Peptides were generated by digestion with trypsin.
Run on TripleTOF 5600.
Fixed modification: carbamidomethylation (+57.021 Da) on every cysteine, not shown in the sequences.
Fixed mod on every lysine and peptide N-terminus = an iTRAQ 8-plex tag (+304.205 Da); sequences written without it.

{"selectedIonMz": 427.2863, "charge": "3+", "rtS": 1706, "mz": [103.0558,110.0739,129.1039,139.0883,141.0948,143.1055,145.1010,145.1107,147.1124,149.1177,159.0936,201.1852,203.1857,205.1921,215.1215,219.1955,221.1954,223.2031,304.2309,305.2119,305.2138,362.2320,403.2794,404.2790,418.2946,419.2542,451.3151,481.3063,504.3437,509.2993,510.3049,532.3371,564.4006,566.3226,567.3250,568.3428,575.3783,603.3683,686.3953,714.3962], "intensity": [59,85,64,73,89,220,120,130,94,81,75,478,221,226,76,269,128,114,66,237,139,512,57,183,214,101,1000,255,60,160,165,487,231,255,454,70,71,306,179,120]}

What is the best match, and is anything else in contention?
GLGIAIK
Conf.: very strong

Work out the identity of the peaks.
451.3151 -> y1, 362.2320 -> b1, 532.3371 -> b3, 305.2119 -> cleaved tag, 564.4006 -> y2, 504.3437 -> a3, 403.2794 -> y5 2+

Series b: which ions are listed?
b1 and b3.

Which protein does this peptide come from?
NIPA like domain containing 1 (NIPAL1, A0ABI7Z2T4), residues 270 to 276 (other genes whose proteins hold it: 1).

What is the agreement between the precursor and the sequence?
Expected m/z 427.2901; deviation -8.9 ppm.

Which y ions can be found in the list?
y1, y2 and y5.